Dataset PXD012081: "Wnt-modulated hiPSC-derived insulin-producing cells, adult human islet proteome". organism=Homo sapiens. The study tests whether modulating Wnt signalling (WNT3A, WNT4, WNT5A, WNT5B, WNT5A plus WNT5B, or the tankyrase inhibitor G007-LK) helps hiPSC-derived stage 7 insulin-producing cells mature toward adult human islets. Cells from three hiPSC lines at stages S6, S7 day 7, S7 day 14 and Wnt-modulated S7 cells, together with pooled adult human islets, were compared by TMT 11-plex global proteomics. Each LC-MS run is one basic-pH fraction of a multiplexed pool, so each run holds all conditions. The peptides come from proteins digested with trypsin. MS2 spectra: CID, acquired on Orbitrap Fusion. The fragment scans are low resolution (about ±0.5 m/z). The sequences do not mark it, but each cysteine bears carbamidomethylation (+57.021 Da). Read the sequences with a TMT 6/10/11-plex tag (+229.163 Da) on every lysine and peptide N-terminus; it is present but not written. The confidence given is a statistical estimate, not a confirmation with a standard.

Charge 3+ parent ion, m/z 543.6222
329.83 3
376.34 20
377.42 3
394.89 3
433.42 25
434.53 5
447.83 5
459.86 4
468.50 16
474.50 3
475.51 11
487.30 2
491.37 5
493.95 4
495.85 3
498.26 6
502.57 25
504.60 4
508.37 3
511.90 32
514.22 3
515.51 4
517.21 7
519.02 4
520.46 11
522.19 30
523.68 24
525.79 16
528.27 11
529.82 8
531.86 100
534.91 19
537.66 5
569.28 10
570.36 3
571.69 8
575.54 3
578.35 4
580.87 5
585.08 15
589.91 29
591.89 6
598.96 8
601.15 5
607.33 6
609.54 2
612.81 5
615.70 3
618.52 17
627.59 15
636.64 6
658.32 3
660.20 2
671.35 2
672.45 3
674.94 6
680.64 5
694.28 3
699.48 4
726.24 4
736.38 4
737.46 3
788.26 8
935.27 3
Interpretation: DSLDQFSSSGK
Estimated confidence: high, 99%
Mods: only the fixed ones | Formula: C64[13C]8H115N15[15N]2O25 | Error: -0.7 ppm | Intensity explained: 30% | Bond coverage: 6 of 10 | Source protein: Pleckstrin homology domain-containing family H member 3 (PLEKHH3, Q7Z736) | Location: 127-137 | Species: Homo sapiens
Marked peaks:
329.83 3 n/a
376.34 20 y1
377.42 3 y1 iso1
394.89 3 n/a
433.42 25 y2
434.53 5 y2 iso1
447.83 5 n/a
459.86 4 n/a
468.50 16 b6^2+
474.50 3 n/a
475.51 11 n/a
487.30 2 n/a
491.37 5 n/a
493.95 4 n/a
495.85 3 n/a
498.26 6 n/a
502.57 25 n/a
504.60 4 n/a
508.37 3 n/a
511.90 32 b7^2+
514.22 3 n/a
515.51 4 n/a
517.21 7 n/a
519.02 4 n/a
520.46 11 y3
522.19 30 n/a
523.68 24 n/a
525.79 16 n/a
528.27 11 n/a
529.82 8 n/a
531.86 100 n/a
534.91 19 n/a
537.66 5 n/a
569.28 10 n/a
570.36 3 n/a
571.69 8 n/a
575.54 3 n/a
578.35 4 n/a
580.87 5 n/a
585.08 15 n/a
589.91 29 b9-18^2+
591.89 6 n/a
598.96 8 n/a
601.15 5 n/a
607.33 6 y4
609.54 2 n/a
612.81 5 n/a
615.70 3 n/a
618.52 17 b10-18^2+
627.59 15 b10^2+
636.64 6 n/a
658.32 3 n/a
660.20 2 n/a
671.35 2 n/a
672.45 3 n/a
674.94 6 n/a
680.64 5 n/a
694.28 3 n/a
699.48 4 n/a
726.24 4 n/a
736.38 4 n/a
737.46 3 n/a
788.26 8 b5
935.27 3 n/a